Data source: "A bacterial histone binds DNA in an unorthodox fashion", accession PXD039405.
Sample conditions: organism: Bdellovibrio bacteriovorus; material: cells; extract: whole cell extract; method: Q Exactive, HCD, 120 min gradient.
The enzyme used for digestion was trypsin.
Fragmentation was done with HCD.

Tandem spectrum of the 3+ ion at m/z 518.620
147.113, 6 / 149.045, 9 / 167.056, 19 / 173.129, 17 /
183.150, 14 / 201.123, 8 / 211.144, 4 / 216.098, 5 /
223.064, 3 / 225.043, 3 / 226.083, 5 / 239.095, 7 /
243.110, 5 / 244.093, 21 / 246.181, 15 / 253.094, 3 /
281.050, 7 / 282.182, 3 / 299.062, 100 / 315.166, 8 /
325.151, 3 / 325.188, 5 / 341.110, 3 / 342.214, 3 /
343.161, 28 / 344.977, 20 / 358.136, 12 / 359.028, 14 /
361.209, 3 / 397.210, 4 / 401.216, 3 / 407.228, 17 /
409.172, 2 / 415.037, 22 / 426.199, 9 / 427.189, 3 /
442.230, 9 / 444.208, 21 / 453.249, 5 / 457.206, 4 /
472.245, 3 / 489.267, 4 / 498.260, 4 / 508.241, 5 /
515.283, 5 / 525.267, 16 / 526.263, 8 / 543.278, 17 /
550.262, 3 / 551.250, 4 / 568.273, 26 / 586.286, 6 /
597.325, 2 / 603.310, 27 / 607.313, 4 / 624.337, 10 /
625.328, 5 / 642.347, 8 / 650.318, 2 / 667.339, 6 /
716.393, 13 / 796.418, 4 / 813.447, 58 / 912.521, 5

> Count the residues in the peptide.
Number of residues: 14.

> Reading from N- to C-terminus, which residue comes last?
It is lysine (K).

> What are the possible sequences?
{"TVNEVVVPINQDVK": 0.99}

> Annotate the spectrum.
| m/z | ion |
|---|---|
| 813.447 | y7 |
| 343.161 | int. VNE |
| 603.310 | y5 |
| 568.273 | int. PINQD |
| 444.208 | b4 |
| 244.093 | int. NE |
| 543.278 | b5 |
| 407.228 | y7++ |
| 173.129 | a2 |
| 525.267 | b5-H2O |
| 246.181 | y2 |
| 183.150 | int. PI-CO |
| 716.393 | y6 |
| 358.136 | int. NQD |
| 624.337 | b6-H2O |
| 426.199 | b4-H2O |
| 442.230 | int. VNEV |
| 642.347 | b6 |
| 315.166 | b3 |
| 201.123 | b2 |
| 147.113 | y1 |
| 586.286 | y5-NH3 |
| 667.339 | int. PINQDV |
| 226.083 | int. NE-H2O |
| 325.188 | int. PIN |
| 515.283 | a5 |
| 453.249 | int. PINQ |
| 912.521 | y8 |
| 216.098 | int. NE-CO |
| 243.110 | int. NQ |
| 796.418 | y7-NH3 |
| 211.144 | int. PI |
| 489.267 | y4 |
| 457.206 | int. NQDV |
| 361.209 | y3 |
| 472.245 | y4-NH3 |
| 325.151 | int. VNE-H2O |

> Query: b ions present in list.
b2, b3, b4, b5 and b6.

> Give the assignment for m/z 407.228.
For m/z 407.228, the assignment is y7++: the last 7 residues (PINQDVK), charge 2+.